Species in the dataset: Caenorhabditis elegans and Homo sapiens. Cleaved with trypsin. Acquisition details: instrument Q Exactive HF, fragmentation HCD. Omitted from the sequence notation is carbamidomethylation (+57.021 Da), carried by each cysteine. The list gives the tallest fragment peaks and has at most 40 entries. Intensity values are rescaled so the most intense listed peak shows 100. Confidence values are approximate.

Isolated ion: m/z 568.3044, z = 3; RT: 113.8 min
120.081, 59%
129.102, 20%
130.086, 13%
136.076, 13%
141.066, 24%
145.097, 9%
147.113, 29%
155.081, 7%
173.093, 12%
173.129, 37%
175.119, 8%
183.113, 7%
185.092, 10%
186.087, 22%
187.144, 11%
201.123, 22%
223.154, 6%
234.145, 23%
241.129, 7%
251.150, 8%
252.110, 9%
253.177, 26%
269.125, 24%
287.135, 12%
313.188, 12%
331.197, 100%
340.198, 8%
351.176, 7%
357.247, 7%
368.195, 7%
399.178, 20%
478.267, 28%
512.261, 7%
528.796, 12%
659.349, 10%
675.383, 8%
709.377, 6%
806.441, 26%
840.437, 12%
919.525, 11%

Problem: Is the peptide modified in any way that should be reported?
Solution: Modifications to report: none.

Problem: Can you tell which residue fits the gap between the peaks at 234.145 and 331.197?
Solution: With a residue mass of 97.053, proline (P) matches the gap of 97.052.

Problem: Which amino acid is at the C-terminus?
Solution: Lysine, i.e. K.

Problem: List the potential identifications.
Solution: GGATVFNHLGTAVFPSK [0.99]

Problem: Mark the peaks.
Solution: 147.113: y1, 234.145: y2, 331.197: y3, 478.267: y4, 806.441: y8, 919.525: y9, 528.796: y10²⁺, 659.349: y12²⁺, 186.087: b3, 287.135: b4, 129.102: y1-H2O, 130.086: y1-NH3, 313.188: y3-H2O, 269.125: b4-H2O, 368.195: b5-H2O, 145.097: int AT-CO, 155.081: int AT-H2O, 173.093: int AT, 173.129: int TV-CO, 183.113: int TV-H2O, 185.092: int PS, 201.123: int TV, 223.154: int HL-CO, 251.150: int HL, 252.110: int NH, 399.178: int FNH, 512.261: int FNHL, 120.081: immonium F

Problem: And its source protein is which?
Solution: Prolyl 4-hydroxylase subunit alpha-2 (phy-2, Q20065, Caenorhabditis elegans), residues 453 to 469.

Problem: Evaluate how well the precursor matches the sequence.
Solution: Taking 568.3019 as the calculated m/z, the error equals +4.4 ppm.